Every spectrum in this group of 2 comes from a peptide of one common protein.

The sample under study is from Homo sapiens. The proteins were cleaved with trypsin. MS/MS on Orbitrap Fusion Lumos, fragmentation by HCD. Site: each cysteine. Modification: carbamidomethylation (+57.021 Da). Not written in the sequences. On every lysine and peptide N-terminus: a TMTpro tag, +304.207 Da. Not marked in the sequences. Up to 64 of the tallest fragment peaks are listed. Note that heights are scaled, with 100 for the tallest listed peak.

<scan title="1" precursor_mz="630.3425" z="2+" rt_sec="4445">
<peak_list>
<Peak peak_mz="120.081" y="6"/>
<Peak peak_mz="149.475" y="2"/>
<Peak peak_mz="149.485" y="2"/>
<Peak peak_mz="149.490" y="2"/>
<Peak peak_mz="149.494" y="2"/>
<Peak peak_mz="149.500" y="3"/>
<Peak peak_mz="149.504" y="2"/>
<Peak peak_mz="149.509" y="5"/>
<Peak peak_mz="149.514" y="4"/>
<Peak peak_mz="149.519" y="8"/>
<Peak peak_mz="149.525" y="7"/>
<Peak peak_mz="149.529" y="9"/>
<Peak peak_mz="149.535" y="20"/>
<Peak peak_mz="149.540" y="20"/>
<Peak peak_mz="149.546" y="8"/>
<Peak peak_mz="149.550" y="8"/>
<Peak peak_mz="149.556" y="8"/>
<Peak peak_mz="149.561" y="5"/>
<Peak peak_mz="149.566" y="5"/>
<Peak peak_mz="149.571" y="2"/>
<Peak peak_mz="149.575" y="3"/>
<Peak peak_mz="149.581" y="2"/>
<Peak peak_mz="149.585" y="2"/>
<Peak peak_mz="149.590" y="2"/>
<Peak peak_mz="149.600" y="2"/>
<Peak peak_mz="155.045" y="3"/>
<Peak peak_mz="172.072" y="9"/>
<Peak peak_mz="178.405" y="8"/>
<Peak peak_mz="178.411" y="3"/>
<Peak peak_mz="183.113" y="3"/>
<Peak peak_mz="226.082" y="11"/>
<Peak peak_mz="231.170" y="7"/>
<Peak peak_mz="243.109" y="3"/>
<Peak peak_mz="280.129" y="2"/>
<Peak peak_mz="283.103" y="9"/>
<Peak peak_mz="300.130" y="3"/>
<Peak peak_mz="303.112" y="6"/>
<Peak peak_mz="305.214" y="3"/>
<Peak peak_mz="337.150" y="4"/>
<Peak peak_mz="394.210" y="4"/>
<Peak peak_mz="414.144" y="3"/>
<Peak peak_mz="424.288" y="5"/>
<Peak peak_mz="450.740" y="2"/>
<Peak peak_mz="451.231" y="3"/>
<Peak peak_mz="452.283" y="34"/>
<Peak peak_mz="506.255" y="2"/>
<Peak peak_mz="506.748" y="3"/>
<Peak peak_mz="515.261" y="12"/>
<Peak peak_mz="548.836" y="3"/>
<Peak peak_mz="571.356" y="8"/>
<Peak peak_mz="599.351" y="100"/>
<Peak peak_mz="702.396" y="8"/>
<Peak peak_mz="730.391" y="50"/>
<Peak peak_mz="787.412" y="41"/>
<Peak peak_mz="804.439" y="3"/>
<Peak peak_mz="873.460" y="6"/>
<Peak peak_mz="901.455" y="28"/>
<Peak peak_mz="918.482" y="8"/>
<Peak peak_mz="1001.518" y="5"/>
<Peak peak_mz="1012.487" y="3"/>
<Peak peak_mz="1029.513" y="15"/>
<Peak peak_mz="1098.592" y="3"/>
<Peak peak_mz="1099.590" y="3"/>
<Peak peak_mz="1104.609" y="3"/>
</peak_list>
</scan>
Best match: FFMGNQVL (high)
What each peak is: b2 (599.35) | b3 (730.39) | b4 (787.41) | b1 (452.28) | b5 (901.46) | b6 (1029.51) | internal-GN (172.07) | a3 (702.40) | a2 (571.36) | y2 (231.17) | immonium F (120.08) | a5 (873.46) | internal-MGN (303.11) | a6 (1001.52) | a1 (424.29) | b6-NH3 (1012.49) | internal-NQ (243.11) | intact tag (305.21) | internal-GNQ (300.13)

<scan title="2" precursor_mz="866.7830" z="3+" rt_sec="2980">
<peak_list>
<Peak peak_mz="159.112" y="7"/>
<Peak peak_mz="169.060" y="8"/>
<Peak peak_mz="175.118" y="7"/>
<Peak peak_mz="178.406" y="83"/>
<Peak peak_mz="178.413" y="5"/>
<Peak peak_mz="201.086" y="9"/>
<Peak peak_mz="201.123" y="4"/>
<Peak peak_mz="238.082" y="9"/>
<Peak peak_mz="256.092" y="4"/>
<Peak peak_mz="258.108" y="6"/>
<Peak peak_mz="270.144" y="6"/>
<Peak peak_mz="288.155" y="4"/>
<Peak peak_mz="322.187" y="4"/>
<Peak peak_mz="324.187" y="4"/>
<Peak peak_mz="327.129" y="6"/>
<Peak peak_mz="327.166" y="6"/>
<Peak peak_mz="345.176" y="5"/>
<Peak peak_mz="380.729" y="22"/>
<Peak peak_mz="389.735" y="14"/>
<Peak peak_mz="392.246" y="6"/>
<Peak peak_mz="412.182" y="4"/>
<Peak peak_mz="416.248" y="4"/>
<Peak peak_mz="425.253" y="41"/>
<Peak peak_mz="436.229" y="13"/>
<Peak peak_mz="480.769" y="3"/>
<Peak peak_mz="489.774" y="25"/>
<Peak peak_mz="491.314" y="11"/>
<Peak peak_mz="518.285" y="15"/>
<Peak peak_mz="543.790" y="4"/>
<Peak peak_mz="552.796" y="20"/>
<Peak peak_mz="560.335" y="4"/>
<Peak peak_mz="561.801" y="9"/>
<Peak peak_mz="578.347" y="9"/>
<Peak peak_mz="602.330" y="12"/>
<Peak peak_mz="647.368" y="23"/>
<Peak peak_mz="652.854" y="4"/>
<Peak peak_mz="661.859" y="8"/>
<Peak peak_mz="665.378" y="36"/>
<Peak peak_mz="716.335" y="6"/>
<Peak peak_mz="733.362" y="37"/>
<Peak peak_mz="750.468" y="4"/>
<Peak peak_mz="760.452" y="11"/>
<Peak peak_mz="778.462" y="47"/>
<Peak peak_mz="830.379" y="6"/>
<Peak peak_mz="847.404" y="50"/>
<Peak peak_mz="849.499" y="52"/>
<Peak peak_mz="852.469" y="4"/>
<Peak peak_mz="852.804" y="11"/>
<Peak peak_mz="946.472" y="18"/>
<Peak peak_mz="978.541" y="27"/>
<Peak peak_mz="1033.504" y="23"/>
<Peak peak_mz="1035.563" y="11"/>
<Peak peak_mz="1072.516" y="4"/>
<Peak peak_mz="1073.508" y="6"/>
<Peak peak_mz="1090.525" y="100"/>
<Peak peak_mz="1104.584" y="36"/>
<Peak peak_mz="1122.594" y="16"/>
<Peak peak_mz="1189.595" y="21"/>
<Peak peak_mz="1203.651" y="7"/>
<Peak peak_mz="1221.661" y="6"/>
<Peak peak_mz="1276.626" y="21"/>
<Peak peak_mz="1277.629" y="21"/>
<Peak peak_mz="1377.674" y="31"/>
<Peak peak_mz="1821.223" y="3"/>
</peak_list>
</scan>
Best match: SVSSLAEGSVTSVGSVNPAENFR (high)
What each peak is: y10 (1090.53) | b6 (849.50) | y7 (847.40) | b5 (778.46) | y6 (733.36) | b4 (665.38) | b9-H2O (1104.58) | y13 (1377.67) | b7 (978.54) | y9 (1033.50) | b4-H2O (647.37) | y12+i (1277.63) | y12 (1276.63) | y11 (1189.60) | y8 (946.47) | b9 (1122.59) | y3 (436.23) | b8 (1035.56) | b2 (491.31) | b5-H2O (760.45) | b3 (578.35) | internal-AE (201.09) | b10-H2O (1203.65) | y1 (175.12) | b1 (392.25) | internal-SSL-H2O (270.14) | y10-NH3 (1073.51) | b10 (1221.66) | y6-NH3 (716.34) | internal-AEG (258.11) | y7-NH3 (830.38) | internal-GSVT (345.18) | y2 (322.19) | a5 (750.47) | y10-H2O (1072.52) | b3-H2O (560.34) | internal-SSL (288.16) | internal-NPAE (412.18) | internal-SL (201.12)

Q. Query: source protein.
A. X-ray repair cross-complementing protein 5 (XRCC5, P13010).

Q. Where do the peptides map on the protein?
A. FFMGNQVL (355-362), SVSSLAEGSVTSVGSVNPAENFR (577-599).

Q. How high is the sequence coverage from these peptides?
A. Coverage by residue: 31 of 732 (4%).